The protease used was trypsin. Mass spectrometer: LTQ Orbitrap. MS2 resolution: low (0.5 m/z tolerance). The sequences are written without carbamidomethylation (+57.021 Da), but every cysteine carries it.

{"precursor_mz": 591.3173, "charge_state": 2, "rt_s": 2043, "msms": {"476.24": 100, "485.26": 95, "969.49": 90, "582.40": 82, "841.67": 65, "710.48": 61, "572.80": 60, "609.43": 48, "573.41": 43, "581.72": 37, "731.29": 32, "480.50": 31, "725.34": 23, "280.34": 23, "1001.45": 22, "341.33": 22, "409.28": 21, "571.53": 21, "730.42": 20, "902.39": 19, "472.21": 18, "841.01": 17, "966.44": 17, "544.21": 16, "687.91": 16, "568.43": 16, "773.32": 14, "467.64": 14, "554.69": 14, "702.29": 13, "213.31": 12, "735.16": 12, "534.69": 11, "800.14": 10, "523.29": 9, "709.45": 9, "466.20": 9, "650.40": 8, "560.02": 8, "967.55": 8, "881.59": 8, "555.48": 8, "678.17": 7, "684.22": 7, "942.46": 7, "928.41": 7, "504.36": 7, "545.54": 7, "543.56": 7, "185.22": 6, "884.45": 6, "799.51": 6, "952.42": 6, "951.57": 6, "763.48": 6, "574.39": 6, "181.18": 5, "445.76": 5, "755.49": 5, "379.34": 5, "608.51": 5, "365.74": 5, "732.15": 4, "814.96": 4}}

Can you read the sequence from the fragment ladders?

For the precursor at m/z 591.3173 in charge state 2+, the neutral mass is 1180.620 Da.

Starting from water plus a proton (19.018), the y series reads from the C-terminus:
y 181.18: +162.16 = an unread stretch
y 280.34: +99.16 = V
y 409.28: +128.94 = E
y 480.50: +71.22 = A
y 609.43: +128.93 = E
y 710.48: +101.05 = T
y 841.67: +131.19 = M
y 969.49: +127.82 = K/Q
From the final y ion to the full peptide (MH+): 212.14 = possibly D + P, or L/I + V (order not shown)

b series, N-terminal end first, starting from the mass of a proton (1.007):
b2 213.31: +212.30 = possibly D + P, or L/I + V (order not shown)
b3 341.33: +128.02 = K/Q
b4 472.21: +130.88 = M
b5 573.41: +101.20 = T
b6 702.29: +128.88 = E
b7 773.32: +71.03 = A
b8 902.39: +129.07 = E
b9 1001.45: +99.06 = V
Step from the final b ion to the whole peptide (MH+ - H2O): 162.17 = an unread stretch

These singly charged ions give only part of the sequence: <212.30>(K/Q)MTEAEV<162.16>.

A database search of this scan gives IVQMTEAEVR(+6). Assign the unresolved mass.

212.30: IV, 212.152 by calculation
162.16: R(+6), 162.121 by calculation
The whole peptide comes to 1180.622 Da, against 1180.620 measured.

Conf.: 99%
Fragment matches: 181.18 is y(1), 185.22 is a(2), 213.31 is b(2), 280.34 is y(2), 341.33 is b(3), 409.28 is y(3), 472.21 is b(4), 480.50 is y(4), 485.26 is y(8)^2+, 573.41 is b(5), 574.39 is b(5) M+1, 582.40 is prec-18^2+, 609.43 is y(5), 702.29 is b(6), 710.48 is y(6), 755.49 is b(7)-18, 773.32 is b(7), 841.67 is y(7), 884.45 is b(8)-18, 902.39 is b(8), 951.57 is y(8)-18, 952.42 is y(8)-17, 969.49 is y(8), 1001.45 is b(9)